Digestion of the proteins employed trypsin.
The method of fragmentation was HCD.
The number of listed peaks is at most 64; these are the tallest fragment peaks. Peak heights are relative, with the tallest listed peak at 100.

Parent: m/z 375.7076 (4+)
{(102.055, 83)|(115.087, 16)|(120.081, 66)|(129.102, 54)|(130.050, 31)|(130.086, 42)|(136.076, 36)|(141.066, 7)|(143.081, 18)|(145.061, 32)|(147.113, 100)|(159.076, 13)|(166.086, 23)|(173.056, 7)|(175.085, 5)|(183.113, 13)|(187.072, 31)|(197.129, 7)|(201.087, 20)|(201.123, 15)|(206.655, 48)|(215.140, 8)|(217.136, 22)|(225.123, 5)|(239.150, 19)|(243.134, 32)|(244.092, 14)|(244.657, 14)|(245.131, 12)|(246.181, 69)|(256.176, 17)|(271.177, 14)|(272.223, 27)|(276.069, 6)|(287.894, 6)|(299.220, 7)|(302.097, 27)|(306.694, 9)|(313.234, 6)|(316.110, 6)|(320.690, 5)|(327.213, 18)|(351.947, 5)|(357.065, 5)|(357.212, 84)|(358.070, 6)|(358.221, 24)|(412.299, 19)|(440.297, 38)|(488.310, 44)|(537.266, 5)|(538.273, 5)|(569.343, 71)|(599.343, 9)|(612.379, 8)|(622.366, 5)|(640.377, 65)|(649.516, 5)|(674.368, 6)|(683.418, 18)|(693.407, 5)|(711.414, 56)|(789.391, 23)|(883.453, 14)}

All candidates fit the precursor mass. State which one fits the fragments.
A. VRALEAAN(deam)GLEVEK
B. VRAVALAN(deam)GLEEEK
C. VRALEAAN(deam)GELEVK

C (VRALEAAN(deam)GELEVK). b and y ions with a match: 11 for A, 3 for B and 14 for C.

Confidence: 0.99
Peak assignments:
147.11	y1
357.21	y3-H2O
102.06	immonium E
569.34	b5
246.18	y2
120.08	b2-NH3²⁺
640.38	b6
711.41	b7
129.10	y1-H2O
488.31	y4
130.09	y1-NH3
440.30	b4
243.13	int. LE
145.06	int. N(deam)G-CO
187.07	int. AN(deam)
302.10	int. N(deam)GE
789.39	y7
201.09	int. EA
239.15	b2-NH3
327.21	b3
143.08	int. AA
683.42	a7
256.18	b2
115.09	int. AA-CO
244.66	y4²⁺
883.45	b9
244.09	int. AN(deam)G
159.08	int. AN(deam)-CO
599.34	y5-H2O
215.14	int. LE-CO
612.38	a6
299.22	a3
173.06	int. N(deam)G
674.37	y6
225.12	int. LE-H2O
320.69	b6²⁺
693.41	b7-H2O
622.37	b6-H2O